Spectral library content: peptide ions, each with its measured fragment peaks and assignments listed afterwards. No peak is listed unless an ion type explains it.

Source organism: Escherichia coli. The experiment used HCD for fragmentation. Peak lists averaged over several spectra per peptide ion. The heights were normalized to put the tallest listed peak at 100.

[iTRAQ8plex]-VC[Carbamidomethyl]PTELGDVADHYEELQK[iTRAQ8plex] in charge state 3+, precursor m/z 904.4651
101.072 5 imm. Q
102.056 5 imm. E
110.072 100 imm. H
133.044 6 imm. C(cam)
136.077 8 imm. Y
199.109 5 int PT
259.095 6 int EE
273.137 5 int HY-CO
286.143 5 int LGD
301.133 6 int HY
305.211 29 cleaved tag
310.142 5 int PTE-H2O
328.154 6 int PTE
376.288 9 a1
404.280 69 b1
451.319 38 y1
536.320 8 a2
562.349 10 y2-NH3
564.312 31 b2
579.379 12 y2
613.291 6 int PTELGD
625.843 8 y7++
692.463 14 y3
821.508 11 y4
891.454 16 b5
945.955 5 b14++
946.458 8 b14++ isotope
950.553 18 y5
1004.550 6 b6
1113.613 17 y6
1176.595 20 b8
1250.680 6 y7
1461.727 19 b11
Probability: 99%

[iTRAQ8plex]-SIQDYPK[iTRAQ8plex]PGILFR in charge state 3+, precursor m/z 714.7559
101.072 22 imm. Q
136.077 60 imm. Y
158.093 10 y1-NH3
175.121 59 y1
268.168 23 int PGI
305.213 32 cleaved tag
392.245 62 b1
435.276 11 y3
487.319 10 b2-H2O
505.330 22 b2
605.387 13 y5
616.400 27 y8++
633.392 15 b3
685.412 11 y6-NH3
697.932 35 y9++
702.437 100 y6
720.922 11 b7++
748.417 69 b4
911.481 17 b5
1231.791 20 y8
Probability: 99%

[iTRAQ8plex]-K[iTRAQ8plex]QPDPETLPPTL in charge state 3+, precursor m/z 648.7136
101.072 9 imm. Q
102.056 8 imm. E
215.141 9 y2-H2O
233.152 9 y2
296.163 10 int PPT
305.212 25 cleaved tag
310.142 11 int PDP
328.153 8 int PET
330.205 23 y3
369.260 10 b1++
409.247 10 y4-H2O
427.259 55 y4
433.290 23 b2++
539.331 100 b4++
652.381 17 b6++
693.900 24 b7-H2O++
702.905 15 b7++
737.520 7 b1
865.578 8 b2
1077.655 12 b4
Probability: 99%